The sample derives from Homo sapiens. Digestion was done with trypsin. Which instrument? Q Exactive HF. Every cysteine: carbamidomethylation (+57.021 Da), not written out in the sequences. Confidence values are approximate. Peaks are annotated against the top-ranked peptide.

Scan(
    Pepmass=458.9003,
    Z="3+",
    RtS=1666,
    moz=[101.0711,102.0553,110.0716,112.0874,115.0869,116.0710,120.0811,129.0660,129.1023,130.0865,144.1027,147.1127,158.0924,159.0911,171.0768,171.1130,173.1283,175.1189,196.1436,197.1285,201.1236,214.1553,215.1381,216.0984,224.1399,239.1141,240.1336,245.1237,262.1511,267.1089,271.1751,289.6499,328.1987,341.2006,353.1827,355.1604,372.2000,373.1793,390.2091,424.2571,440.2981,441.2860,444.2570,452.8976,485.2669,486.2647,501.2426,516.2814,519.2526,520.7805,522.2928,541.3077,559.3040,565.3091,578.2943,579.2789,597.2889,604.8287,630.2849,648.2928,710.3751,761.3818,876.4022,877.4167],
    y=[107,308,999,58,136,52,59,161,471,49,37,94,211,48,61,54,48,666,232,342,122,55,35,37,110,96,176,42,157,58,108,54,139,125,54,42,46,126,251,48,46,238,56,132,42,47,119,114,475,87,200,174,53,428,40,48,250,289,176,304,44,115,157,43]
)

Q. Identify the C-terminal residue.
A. R = arginine.

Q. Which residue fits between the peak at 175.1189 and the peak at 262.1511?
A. It works out to 87.0322, which fits serine (S) (residue mass 87.0320).

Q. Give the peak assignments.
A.
175.12	y1 +R
262.15	y2 +S
390.21	y3 +Q
519.25	y4 +E
648.29	y5 +E
761.38	y6 +L
876.40	y7 +D
158.09	y1-NH3
245.12	y2-NH3
372.20	y3-H2O
373.18	y3-NH3
501.24	y4-H2O
630.28	y5-H2O
224.14	b2-H2O
353.18	b3-H2O
597.29	b5-NH3
710.38	b6-NH3
101.07	a1
214.16	a2
452.90	p-H2O 3+
102.06	imm E
112.09	imm R-NH3

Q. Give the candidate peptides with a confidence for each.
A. QIEKDLEEQSR
How sure: almost certain